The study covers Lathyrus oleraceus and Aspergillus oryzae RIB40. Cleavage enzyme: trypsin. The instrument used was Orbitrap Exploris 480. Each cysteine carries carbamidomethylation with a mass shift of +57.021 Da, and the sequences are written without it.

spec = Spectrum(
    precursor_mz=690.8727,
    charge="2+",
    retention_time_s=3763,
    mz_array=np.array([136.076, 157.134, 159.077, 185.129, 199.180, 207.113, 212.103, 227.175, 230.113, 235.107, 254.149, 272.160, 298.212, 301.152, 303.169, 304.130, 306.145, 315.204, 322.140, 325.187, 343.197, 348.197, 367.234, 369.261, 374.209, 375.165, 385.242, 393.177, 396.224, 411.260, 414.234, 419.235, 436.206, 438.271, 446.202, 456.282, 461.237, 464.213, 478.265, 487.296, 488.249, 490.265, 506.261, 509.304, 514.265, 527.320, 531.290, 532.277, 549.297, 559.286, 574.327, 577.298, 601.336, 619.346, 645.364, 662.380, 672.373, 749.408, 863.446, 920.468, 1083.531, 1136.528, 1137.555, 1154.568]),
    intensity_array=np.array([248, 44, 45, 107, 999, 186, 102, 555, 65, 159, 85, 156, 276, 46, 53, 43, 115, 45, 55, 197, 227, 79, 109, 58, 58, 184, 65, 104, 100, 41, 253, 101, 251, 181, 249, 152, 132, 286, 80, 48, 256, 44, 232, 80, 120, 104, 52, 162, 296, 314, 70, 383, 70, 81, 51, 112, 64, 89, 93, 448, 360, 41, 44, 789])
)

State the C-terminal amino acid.
K, that is, lysine.

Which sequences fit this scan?
LIAYGNSLISSDK, probability 99%

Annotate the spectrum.
136.076 = imm(Y), 157.134 = int. IA-CO, 185.129 = int. IA, 199.180 = a2, 207.113 = int. AY-CO, 227.175 = b2, 235.107 = int. AY, 298.212 = b3, 436.206 = y4, 749.408 = y7, 863.446 = y8, 920.468 = y9, 1083.531 = y10, 1154.568 = y11

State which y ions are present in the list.
y4, y7, y8, y9, y10 and y11.